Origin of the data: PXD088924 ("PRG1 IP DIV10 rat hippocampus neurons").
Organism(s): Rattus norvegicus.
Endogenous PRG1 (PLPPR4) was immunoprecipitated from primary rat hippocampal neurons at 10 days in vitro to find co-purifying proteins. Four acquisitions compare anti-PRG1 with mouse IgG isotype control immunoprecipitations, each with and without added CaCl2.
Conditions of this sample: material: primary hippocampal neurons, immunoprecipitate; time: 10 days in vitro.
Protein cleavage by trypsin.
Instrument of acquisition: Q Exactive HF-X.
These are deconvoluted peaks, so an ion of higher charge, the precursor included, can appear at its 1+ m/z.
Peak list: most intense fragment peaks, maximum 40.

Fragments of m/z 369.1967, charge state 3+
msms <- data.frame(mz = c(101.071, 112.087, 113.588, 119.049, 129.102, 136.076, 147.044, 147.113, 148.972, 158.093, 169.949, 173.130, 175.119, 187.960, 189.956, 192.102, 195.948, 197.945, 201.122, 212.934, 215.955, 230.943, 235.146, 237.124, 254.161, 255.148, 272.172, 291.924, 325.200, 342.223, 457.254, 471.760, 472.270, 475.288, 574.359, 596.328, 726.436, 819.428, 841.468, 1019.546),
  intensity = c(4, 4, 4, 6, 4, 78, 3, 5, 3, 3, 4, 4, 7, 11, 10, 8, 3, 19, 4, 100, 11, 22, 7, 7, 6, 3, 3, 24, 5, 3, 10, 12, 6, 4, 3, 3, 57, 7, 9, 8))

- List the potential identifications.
  YTDIRGQPR (prob. 99%)

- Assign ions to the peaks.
  - 101.071: immonium Q
- 112.087: immonium R-NH3
- 136.076: immonium Y
- 158.093: y1-NH3
- 175.119: y1
- 237.124: a2
- 254.161: y2-H2O
- 255.148: y2-NH3
- 272.172: y2
- 457.254: y4
- 471.760: y8(2+)
- 596.328: y5-NH3
- 726.436: y6
- 841.468: y7

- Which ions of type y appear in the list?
  y1, y2, y4, y6, y7 and y8.

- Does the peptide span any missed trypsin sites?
  1, on the C-terminal side of R5.

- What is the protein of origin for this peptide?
  T-complex protein 1 subunit alpha (Tcp1, P28480), residues 181 to 189.

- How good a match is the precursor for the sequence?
  We calculate m/z 369.1965, so the error is +0.6 ppm.